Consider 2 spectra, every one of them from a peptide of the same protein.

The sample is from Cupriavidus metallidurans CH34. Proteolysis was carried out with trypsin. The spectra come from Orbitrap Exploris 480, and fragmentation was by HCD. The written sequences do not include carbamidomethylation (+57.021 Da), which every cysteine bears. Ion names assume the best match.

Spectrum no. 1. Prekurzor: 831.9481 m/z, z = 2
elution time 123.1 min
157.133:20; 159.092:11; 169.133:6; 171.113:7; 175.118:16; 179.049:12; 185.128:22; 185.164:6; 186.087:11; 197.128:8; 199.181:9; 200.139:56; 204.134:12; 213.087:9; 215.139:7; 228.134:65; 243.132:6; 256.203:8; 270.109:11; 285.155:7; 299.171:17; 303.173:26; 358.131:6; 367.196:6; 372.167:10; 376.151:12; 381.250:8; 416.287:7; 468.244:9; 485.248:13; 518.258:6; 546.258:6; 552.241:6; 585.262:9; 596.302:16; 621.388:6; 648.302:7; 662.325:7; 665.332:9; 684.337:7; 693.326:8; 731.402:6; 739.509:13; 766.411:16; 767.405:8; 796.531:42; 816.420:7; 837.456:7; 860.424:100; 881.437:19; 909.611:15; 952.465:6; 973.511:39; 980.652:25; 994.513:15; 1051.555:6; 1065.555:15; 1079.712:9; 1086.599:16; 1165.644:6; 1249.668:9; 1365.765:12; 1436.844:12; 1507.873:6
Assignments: 157.13: a2; 159.09: imm(W); 185.13: b2; 204.13: y2; 367.20: y3; 468.24: y4; 596.30: y6; 766.41: y8; 881.44: y9; 994.51: y10; 1065.56: y11
Potential peptides:
- LAIGGWAIDGIGATYGK | very strong

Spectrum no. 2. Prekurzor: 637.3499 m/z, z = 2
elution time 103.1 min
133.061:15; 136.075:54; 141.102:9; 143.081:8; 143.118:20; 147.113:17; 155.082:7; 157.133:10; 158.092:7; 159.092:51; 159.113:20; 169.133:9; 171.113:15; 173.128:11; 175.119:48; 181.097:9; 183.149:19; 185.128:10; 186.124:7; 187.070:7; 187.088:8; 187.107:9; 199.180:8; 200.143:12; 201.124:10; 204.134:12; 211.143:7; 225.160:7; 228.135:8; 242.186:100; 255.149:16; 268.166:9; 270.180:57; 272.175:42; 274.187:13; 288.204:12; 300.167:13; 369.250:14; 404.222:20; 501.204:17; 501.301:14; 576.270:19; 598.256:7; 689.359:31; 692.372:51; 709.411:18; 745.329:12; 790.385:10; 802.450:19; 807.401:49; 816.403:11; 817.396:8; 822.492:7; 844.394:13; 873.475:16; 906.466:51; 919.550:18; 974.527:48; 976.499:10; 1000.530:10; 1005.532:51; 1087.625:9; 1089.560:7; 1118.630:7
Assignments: 158.09: y1-NH3; 159.09: imm(W); 175.12: y1; 272.18: a2; 300.17: b2; 404.22: y4; 576.27: y6; 689.36: y7; 802.45: y8; 873.48: y9; 974.53: y10; 1087.63: y11
Potential peptides:
- WLTAILGDTGAR | very strong
Likely interfering peptide: DRNDPFVFPLGAGHVIR (3+), giving 288.20: y2; 501.20: b4; 598.26: b5; 709.41: y7; 745.33: b6; 822.49: y8; 844.39: b7; 919.55: y9

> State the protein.
Tyrosine-based site-specific recombinase (int, Q1LK88).

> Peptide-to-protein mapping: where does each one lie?
WLTAILGDTGAR (286-297), LAIGGWAIDGIGATYGK (426-442).

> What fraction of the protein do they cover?
The peptides cover 29 of the 458 residues, i.e. 6%.